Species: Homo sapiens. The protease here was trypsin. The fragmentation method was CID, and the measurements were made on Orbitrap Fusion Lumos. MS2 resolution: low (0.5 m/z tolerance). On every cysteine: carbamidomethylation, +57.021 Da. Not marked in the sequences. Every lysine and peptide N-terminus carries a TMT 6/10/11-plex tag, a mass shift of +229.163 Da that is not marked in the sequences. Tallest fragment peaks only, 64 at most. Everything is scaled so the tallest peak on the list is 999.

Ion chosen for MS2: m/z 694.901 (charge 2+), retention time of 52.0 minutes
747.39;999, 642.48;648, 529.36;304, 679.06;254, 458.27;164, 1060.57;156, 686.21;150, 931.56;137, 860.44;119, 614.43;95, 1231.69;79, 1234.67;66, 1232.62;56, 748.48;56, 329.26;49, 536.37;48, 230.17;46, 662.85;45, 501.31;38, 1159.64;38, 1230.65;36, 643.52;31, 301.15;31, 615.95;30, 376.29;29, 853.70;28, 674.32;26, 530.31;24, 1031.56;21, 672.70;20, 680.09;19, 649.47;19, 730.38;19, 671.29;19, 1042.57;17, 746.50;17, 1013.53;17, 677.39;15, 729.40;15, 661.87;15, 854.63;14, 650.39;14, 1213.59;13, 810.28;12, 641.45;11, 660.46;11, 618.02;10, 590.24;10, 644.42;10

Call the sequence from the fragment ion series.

For the precursor at m/z 694.901 in charge state 2+, the neutral mass is 1387.787 Da.

Beginning at water plus a proton (19.018), read the y ions from the C-terminus:
y1 376.29: +357.27 = K(+229.16)
y2 536.37: +160.08 = C(+57.02)
y4 747.39: +211.02 = a gap consistent with N + P
y5 860.44: +113.05 = L/I
y6 931.56: +71.12 = A
y7 1060.57: +129.01 = E
The whole peptide (MH+) lies 328.22 above the last y ion, matching V with the terminal +229.16

b series, N-terminal residue first, counted from a proton (1.007):
b1 329.26: +328.25 = V with the terminal +229.16
b2 458.27: +129.01 = E
b3 529.36: +71.09 = A
b4 642.48: +113.12 = L/I
b6 853.70: +211.22 = a gap consistent with N + P
b7 1013.53: +159.83 = C(+57.02)
Subtract the last b ion from the whole peptide (MH+, less water): 357.25 = K(+229.16)

What the steps support is VEAL[211.22 Da]CK; they leave the rest open. Any L could be I.

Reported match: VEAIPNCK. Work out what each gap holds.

PN weighs 211.096, for the gap of 211.22.
Calculated mass 1387.790 Da; observed 1387.787 Da.

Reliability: confident
Annotated peaks:
301.15 → a1
329.26 → b1
376.29 → y1
458.27 → b2
501.31 → a3
529.36 → b3
530.31 → b3 isotope
536.37 → y2
614.43 → a4
642.48 → b4
643.52 → b4 isotope
686.21 → parent-H2O++
747.39 → y4
748.48 → y4 isotope
853.70 → b6
854.63 → b6 isotope
860.44 → y5
931.56 → y6
1013.53 → b7
1042.57 → y7-H2O
1060.57 → y7